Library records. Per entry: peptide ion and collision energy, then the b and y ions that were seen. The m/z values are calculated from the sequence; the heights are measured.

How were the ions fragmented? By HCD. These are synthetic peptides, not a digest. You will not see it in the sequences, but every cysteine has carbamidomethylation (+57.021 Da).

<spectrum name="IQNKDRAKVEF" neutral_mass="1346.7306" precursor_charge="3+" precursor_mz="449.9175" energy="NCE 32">
<moz>166.09 242.15 295.13 356.19 375.22 394.20 413.73 477.78 496.78 522.29 553.80 591.83 617.83 749.43 755.42 826.45 864.46 992.55</moz>
<y>100 25 12 4 8 5 4 10 17 6 98 23 78 17 5 5 21 14</y>
<label>"y1" "b2" "y2" "b3" "y6 2+" "y3" "b7 2+" "b8 2+" "y8 2+" "y4" "y9 2+" "b10 2+" "y10 2+" "y6" "b6" "b7" "y7" "y8"</label>
</spectrum>

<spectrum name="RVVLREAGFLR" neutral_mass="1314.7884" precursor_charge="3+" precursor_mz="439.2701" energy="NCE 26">
<moz>175.12 256.18 288.20 312.72 355.25 377.24 435.27 441.27 468.33 492.29 514.80 530.82 563.33 571.35 580.35 692.37</moz>
<y>49 3 8 33 22 16 7 11 16 38 58 21 36 100 62 28</y>
<label>"y1" "b2" "y2" "b5 2+" "b3" "b6 2+" "y3" "b8 2+" "b4" "y4" "b9 2+" "y9 2+" "y5" "b10 2+" "y10 2+" "y6"</label>
</spectrum>

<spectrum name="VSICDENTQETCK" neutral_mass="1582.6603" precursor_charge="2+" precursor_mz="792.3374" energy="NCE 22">
<moz>147.11 187.11 300.19 307.14 408.19 460.22 537.23 575.25 642.75 665.29 699.29 704.29 742.80 766.34 818.33 880.38 919.38 1009.43 1047.44 1124.45 1176.48 1277.53 1284.48 1397.57 1437.56 1484.60</moz>
<y>9 10 6 19 31 16 23 12 55 16 100 5 27 20 7 23 5 19 6 45 11 5 61 7 3 3</y>
<label>"y1" "b2" "b3" "y2" "y3" "b4" "y4" "b5" "y10 2+" "y5" "y11 2+" "b6" "y12 2+" "y6" "b7" "y7" "b8" "y8" "b9" "y9" "b10" "b11" "y10" "y11" "b12" "y12"</label>
</spectrum>

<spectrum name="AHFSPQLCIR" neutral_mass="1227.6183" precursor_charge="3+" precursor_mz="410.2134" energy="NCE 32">
<moz>175.12 209.10 270.63 281.16 288.20 356.17 443.20 448.23 540.26 561.32 668.32 689.38</moz>
<y>100 29 4 5 42 38 64 68 5 72 11 11</y>
<label>"y1" "b2" "b5 2+" "y4 2+" "y2" "b3" "b4" "y3" "b5" "y4" "b6" "y5"</label>
</spectrum>